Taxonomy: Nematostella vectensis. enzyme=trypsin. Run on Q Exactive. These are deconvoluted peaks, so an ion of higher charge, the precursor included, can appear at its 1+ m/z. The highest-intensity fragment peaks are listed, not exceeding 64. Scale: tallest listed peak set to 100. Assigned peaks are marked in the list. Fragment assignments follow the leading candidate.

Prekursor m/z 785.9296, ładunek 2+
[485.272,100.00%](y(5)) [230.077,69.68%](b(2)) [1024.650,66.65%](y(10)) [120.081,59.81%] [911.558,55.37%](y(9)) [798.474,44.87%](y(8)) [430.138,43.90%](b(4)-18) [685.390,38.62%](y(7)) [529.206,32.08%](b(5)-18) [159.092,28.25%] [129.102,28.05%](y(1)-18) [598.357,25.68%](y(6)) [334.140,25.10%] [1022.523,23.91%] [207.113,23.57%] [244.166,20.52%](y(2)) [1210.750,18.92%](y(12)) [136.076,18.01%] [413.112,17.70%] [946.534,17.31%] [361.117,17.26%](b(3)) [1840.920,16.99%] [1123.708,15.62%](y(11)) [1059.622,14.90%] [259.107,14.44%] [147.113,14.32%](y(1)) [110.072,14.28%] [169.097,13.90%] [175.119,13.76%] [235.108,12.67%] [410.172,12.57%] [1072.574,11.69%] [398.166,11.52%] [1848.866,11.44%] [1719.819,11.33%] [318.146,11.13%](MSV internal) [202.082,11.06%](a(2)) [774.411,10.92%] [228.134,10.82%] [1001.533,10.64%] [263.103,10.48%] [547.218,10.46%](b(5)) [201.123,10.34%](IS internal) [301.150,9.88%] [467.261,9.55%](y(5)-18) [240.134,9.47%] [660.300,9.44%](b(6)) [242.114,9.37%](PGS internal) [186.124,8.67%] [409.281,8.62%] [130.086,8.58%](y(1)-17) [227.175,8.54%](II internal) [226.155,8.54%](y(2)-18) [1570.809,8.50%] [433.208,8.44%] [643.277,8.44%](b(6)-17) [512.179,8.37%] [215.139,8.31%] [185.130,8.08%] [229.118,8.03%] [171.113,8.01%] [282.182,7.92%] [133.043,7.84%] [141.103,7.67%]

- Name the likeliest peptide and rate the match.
  DNMSVIIISLPGSPK
Confidence: 99%
Not ruled out: none

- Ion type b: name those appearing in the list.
  b2, b3, b5 and b6.

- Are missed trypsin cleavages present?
  There are none.